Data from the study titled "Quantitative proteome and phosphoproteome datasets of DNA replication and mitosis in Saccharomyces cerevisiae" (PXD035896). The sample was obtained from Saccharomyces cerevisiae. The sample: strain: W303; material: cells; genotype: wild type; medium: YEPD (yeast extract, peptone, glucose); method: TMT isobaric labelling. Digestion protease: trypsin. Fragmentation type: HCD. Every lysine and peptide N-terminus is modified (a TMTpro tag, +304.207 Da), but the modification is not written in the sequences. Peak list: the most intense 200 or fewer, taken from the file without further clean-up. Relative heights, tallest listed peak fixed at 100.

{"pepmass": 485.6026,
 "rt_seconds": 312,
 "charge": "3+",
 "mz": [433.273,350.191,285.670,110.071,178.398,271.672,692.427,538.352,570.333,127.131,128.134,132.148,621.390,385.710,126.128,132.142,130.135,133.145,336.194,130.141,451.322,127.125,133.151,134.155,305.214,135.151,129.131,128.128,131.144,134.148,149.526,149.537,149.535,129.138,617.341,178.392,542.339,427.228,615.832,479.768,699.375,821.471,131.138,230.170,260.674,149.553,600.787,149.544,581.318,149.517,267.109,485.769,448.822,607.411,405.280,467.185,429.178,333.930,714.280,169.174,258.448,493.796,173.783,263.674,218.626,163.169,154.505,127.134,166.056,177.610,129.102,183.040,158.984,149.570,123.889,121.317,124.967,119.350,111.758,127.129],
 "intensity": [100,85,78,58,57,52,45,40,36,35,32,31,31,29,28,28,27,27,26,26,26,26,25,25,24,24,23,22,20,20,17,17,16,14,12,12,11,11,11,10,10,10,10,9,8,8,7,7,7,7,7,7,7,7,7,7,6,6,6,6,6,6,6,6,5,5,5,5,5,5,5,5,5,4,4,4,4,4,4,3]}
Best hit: QHEAM(ox)SK
Certainty: 99%
Mods: oxidation on M5
Monoisotopic mass: 1453.7844 Da
Matched intensity: 71%
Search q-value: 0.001
Protein: Prefoldin subunit 5 (GIM5, Q04493)
Residues: 144-150
Residues the ladder does not order: none
What each peak is:
m/z 110.071: imm. H
m/z 126.128: reporter ion
m/z 127.125: reporter ion
m/z 127.129: reporter ion
m/z 127.131: reporter ion
m/z 127.134: reporter ion
m/z 128.128: reporter ion
m/z 128.134: reporter ion
m/z 129.131: reporter ion
m/z 129.138: reporter ion
m/z 130.135: reporter ion
m/z 130.141: reporter ion
m/z 131.138: reporter ion
m/z 131.144: reporter ion
m/z 132.142: reporter ion
m/z 132.148: reporter ion
m/z 133.145: reporter ion
m/z 133.151: reporter ion
m/z 134.148: reporter ion
m/z 134.155: reporter ion
m/z 135.151: reporter ion
m/z 260.674: y2-H2O++
m/z 267.109: int. HE
m/z 285.670: b2++
m/z 305.214: whole tag
m/z 350.191: b3++
m/z 385.710: b4++
m/z 405.280: a1+
m/z 433.273: b1+
m/z 451.322: y1+
m/z 538.352: y2+
m/z 542.339: a2+
m/z 570.333: b2+
m/z 621.390: y3-CH4SO+
m/z 692.427: y4-CH4SO+
m/z 699.375: b3+
m/z 821.471: y5-CH4SO+